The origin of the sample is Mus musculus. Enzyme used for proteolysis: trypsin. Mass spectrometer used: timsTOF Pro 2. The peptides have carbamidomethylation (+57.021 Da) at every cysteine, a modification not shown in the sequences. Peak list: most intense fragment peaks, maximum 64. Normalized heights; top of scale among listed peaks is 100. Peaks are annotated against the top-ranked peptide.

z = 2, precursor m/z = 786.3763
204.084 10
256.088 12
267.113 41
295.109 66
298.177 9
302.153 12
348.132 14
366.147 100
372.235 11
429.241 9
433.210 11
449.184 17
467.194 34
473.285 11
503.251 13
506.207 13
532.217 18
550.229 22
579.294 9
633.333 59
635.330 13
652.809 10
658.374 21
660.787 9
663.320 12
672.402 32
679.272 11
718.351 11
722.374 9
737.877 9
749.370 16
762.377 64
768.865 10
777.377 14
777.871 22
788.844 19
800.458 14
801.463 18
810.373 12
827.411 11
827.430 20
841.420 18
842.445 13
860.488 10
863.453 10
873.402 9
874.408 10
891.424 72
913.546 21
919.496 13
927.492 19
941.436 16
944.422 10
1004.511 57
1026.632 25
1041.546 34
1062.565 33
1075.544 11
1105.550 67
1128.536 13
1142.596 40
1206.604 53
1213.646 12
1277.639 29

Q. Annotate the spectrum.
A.
y5: 633.33
y6: 762.38
y7: 891.42
y8: 1004.51
y9: 1105.55
y10: 1206.60
y11: 1277.64
b2: 295.11
b3: 366.15
b4: 467.19
b7: 810.37
y7-H2O: 873.40
y7-NH3: 874.41
y10-CH4SO: 1142.60
y11-CH4SO: 1213.65
b3-H2O: 348.13
b4-H2O: 449.18
b5-H2O: 550.23
b6-H2O: 663.32
a2: 267.11
precursor-H2O^2: 777.38
precursor-NH3^2: 777.87

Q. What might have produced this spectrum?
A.
1. M[Oxidation]FATTLEEPTM[Oxidation]LR (confidence 0.99)

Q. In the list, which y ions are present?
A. y5, y6, y7, y8, y9, y10 and y11.